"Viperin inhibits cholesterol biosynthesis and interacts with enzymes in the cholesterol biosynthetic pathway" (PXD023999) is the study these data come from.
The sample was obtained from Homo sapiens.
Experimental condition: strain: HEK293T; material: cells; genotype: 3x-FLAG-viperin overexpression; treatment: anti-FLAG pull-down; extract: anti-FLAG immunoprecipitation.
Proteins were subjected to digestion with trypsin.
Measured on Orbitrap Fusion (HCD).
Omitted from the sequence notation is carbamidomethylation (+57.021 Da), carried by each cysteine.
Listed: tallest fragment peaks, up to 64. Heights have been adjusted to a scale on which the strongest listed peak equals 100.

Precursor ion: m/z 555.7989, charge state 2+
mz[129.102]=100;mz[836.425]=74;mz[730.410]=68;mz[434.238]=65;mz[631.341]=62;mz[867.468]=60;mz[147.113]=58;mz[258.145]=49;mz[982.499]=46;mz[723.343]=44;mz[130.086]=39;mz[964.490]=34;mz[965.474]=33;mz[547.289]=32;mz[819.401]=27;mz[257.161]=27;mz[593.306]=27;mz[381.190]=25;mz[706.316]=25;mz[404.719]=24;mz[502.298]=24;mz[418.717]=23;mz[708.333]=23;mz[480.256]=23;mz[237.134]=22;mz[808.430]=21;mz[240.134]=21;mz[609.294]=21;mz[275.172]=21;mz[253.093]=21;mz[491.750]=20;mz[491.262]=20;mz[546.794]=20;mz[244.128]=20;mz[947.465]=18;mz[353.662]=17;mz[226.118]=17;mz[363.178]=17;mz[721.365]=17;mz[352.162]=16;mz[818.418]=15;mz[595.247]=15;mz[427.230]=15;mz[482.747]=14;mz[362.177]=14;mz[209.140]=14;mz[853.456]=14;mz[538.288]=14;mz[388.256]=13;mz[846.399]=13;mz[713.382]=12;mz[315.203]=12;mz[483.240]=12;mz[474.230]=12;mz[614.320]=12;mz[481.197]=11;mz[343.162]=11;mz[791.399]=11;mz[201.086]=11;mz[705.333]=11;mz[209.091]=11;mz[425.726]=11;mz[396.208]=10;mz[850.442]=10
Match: KN(deam)HVENLQK [99%]
Modifications: deamidation on N2; Formula: C47H79N15O16; Calculated monoisotopic mass: 1109.5829 Da; Backbone bonds with an ion: 8 of 8; Protein match: S-adenosylmethionine-dependent nucleotide dehydratase RSAD2 (RSAD2, Q8WXG1); Location: 198-206; Residues whose order the peaks leave open: none
Assigned peaks:
- y1, 147.113
- y2, 275.172
- y3, 388.256
- y4, 502.298
- y5, 631.341
- y6, 730.410
- y7, 867.468
- y7^2, 434.238
- y8, 982.499
- y8^2, 491.750
- b2, 244.128
- b3, 381.190
- b4, 480.256
- b5, 609.294
- b6, 723.343
- b6^2, 362.177
- b7, 836.425
- b7^2, 418.717
- b8, 964.490
- b8^2, 482.747
- y1-H2O, 129.102
- y1-NH3, 130.086
- y2-H2O, 257.161
- y2-NH3, 258.145
- y5-NH3, 614.320
- y6-NH3, 713.382
- y7-NH3, 850.442
- y7-NH3^2, 425.726
- y8-NH3, 965.474
- y8-NH3^2, 483.240
- b2-H2O, 226.118
- b3-H2O, 363.178
- b6-H2O, 705.333
- b6-NH3, 706.316
- b6-NH3^2, 353.662
- b7-H2O, 818.418
- b7-NH3, 819.401
- b8-NH3, 947.465
- b8-NH3^2, 474.230
- a7, 808.430
- precursor-H2O^2, 546.794
- precursor-NH3^2, 547.289
- int(HV-CO), 209.140
- int(HV), 237.134
- int(N(deam)H), 253.093
- int(VEN), 343.162
- int(N(deam)HV), 352.162